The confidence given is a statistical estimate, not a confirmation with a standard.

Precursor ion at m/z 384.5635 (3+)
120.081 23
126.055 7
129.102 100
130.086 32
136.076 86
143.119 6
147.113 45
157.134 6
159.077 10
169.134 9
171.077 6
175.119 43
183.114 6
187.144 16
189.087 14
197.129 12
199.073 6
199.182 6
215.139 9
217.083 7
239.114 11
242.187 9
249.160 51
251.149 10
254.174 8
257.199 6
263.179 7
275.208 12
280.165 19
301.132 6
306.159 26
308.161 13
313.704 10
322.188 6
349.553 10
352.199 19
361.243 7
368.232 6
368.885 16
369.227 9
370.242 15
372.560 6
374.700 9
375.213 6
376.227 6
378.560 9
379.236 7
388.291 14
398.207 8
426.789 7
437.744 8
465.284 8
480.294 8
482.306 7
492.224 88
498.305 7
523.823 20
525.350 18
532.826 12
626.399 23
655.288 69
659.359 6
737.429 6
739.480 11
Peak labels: 147.113 y1, 275.208 y2, 388.291 y3, 525.350 y4, 263.179 y4(2+), 626.399 y5, 313.704 y5(2+), 739.480 y6, 370.242 y6(2+), 426.789 y7(2+), 532.826 y9(2+), 217.083 b2, 129.102 y1-H2O, 130.086 y1-NH3, 257.199 y2-H2O, 361.243 y6-H2O(2+), 523.823 y9-H2O(2+), 199.073 b2-H2O, 189.087 a2, 378.560 p-H2O(3+), 352.199 internal LTH, 465.284 internal LLTH, 480.294 internal THLK
Candidates:
1. SET(-h2o)LLTHLKK 75%
2. SE(-h2o)TLLTHLKK 10%
3. another sequence or form 15%
Too few site-determining ions to place the modification firmly.
Species: Dicentrarchus labrax
Measured neutral mass: 1150.669 Da

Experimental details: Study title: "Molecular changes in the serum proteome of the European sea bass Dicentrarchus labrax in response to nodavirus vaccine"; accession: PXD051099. The sample was taken from Dicentrarchus labrax. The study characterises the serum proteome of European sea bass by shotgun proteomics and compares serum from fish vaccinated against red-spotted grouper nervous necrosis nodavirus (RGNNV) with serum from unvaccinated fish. Protease for the digest: trypsin. Which instrument? Orbitrap Exploris 480.